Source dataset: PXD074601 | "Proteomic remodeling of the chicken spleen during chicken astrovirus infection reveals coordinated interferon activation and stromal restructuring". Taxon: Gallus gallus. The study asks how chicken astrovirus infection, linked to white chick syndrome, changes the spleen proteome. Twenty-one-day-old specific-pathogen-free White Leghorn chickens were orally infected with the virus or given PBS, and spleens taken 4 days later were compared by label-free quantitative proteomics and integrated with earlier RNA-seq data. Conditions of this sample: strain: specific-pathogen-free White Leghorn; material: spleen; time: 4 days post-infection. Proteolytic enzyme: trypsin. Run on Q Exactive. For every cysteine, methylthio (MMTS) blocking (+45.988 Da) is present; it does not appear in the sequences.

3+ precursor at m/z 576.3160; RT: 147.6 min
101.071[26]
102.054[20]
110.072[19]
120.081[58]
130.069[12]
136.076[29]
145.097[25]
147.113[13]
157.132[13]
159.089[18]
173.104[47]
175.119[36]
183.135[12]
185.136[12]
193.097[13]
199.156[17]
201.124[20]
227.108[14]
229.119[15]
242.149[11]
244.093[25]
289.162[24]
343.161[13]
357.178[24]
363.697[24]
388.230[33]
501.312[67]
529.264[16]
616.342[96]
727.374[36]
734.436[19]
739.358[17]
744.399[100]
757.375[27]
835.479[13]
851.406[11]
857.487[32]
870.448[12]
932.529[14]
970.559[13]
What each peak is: imm. Q = 101.071 | imm. E = 102.054 | a2+ = 145.097 | y1+ = 175.119 | internal EV-CO = 201.124 | internal EV = 229.119 | internal LQ = 242.149 | internal NE = 244.093 | y2+ = 289.162 | internal NEV = 343.161 | internal INE = 357.178 | y6-H2O++ = 363.697 | y3+ = 388.230 | y4+ = 501.312 | b5+ = 529.264 | y5+ = 616.342 | y6-NH3+ = 727.374 | b7-H2O+ = 739.358 | y6+ = 744.399 | b7+ = 757.375 | y7+ = 857.487 | b8+ = 870.448 | y8+ = 970.559
Sequences that fit:
- TAINEVELLQDLVNR, 0.99
Modified residues: none; Chemical formula: C74H127N21O26; Monoisotopic mass: 1725.9261 Da; Protein match: A-kinase anchoring protein 13 (AKAP13, A0A8V0ZBV8); Organism: Gallus gallus